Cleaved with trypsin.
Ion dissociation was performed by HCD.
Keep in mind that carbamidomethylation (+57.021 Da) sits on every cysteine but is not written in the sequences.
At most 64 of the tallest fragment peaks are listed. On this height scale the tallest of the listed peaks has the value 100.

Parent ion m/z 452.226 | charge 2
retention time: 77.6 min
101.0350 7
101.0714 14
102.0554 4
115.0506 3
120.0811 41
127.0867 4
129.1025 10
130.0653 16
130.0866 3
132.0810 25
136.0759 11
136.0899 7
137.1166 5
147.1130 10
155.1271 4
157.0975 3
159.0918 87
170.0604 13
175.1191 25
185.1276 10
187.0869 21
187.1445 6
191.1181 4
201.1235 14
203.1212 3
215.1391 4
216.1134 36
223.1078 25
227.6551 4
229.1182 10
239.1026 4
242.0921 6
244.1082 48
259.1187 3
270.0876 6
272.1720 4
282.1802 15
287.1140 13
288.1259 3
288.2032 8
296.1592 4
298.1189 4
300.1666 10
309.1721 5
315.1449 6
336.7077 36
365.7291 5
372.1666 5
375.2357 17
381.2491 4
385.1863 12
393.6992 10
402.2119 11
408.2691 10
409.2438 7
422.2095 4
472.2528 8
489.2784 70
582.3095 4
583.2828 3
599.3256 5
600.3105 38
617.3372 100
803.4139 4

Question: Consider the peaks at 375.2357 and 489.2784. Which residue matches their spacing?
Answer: Measured gap 114.0427 versus residue mass 114.0429: a match to asparagine (N).

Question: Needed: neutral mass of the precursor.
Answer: 902.437 Da [(m/z − 1.00728) × 2].

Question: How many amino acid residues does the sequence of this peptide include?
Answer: Residues: 7.

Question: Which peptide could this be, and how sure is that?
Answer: [+43.0058]-GWQNSIR [99%]

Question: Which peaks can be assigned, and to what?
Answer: 101.0350 b(1); 101.0714 immonium Q; 159.0918 immonium W; 175.1191 y(1); 201.1235 int. SI; 259.1187 a(2); 287.1140 b(2); 288.2032 y(2); 300.1666 y(5)-H2O²⁺; 309.1721 y(5)²⁺; 315.1449 int. WQ; 375.2357 y(3); 393.6992 y(6)-NH3²⁺; 402.2119 y(6)²⁺; 472.2528 y(4)-NH3; 489.2784 y(4); 599.3256 y(5)-H2O; 600.3105 y(5)-NH3; 617.3372 y(5); 803.4139 y(6)

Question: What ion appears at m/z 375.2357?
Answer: At m/z 375.2357: y(3), corresponding to the last 3 residues (SIR), charge 1+.